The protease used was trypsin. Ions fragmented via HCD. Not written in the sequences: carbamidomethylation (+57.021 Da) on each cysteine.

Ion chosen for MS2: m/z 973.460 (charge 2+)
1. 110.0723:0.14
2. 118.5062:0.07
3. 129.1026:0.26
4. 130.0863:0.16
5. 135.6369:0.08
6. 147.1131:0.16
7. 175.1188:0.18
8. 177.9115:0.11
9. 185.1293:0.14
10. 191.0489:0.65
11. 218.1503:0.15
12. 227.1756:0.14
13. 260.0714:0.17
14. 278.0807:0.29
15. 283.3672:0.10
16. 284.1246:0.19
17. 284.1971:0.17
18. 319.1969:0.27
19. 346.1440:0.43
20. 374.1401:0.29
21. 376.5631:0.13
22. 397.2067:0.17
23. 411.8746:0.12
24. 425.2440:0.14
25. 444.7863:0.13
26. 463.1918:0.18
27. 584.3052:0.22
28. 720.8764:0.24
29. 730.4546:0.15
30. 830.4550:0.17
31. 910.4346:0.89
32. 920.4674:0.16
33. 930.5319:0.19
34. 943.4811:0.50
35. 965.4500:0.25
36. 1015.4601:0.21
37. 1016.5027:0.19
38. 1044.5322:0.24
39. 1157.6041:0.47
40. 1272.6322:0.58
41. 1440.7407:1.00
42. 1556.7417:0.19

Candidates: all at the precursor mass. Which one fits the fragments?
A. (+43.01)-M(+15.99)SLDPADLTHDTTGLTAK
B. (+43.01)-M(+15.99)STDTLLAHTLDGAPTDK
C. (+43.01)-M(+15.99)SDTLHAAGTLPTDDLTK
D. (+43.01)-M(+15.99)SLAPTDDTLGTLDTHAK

Answer: A
b and y ions matched in the spectrum: 11 for A, 3 for B, 3 for C and 4 for D.

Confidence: near certain, 99%
What each peak is: H immonium (110.0723); y1-H2O (129.1026); y1-NH3 (130.0863); y1 (147.1131); b1 (191.0489); y2 (218.1503); b2-H2O (260.0714); b2 (278.0807); int. DPA (284.1246); y3 (319.1969); int. LDPA (397.2067); y14++ (720.8764); y9 (943.4811); y10 (1044.5322); y11 (1157.6041); y12 (1272.6322); y14 (1440.7407)